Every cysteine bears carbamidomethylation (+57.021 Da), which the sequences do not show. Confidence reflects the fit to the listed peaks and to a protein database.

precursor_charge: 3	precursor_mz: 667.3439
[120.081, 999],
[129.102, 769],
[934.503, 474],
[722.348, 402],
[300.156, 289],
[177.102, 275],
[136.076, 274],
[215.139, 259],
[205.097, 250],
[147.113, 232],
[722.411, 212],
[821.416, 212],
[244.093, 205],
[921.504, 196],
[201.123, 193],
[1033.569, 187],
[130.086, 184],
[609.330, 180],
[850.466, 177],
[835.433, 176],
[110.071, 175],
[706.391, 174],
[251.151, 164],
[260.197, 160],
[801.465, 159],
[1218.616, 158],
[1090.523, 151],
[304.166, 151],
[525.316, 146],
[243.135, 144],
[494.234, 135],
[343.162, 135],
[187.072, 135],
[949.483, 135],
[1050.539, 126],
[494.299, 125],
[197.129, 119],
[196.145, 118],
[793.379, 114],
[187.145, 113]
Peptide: IHENLDLNEAQIDFSIK with an M+1 precursor
Confidence in the match: 0.90
Intensity explained: 58%; Cleavages seen: 13 of 16; Measured neutral mass: 1999.010 Da (M+1 peak); Residues whose order the peaks leave open: I1-H2, E3-N4, F14-S15
Fragment assignments:
110.07 imm(H)
120.08 imm(F)
129.10 y1-H2O
130.09 y1-NH3
147.11 y1
201.12 int SI
244.09 int EN
251.15 b2
260.20 y2
304.17 b5++
343.16 int NLD
494.23 b4
494.30 y4
609.33 y5
722.35 b6
722.41 y6
835.43 b7
850.47 y7
921.50 y8
949.48 b8
1050.54 y9

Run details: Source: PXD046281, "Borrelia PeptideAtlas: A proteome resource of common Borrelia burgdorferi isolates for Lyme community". The specimen is from Borreliella burgdorferi. Recorded for this sample: run type: fraction series; strain: B31-5A4; extract: total proteome, high pH reversed-phase fractionation; fraction: fraction 14.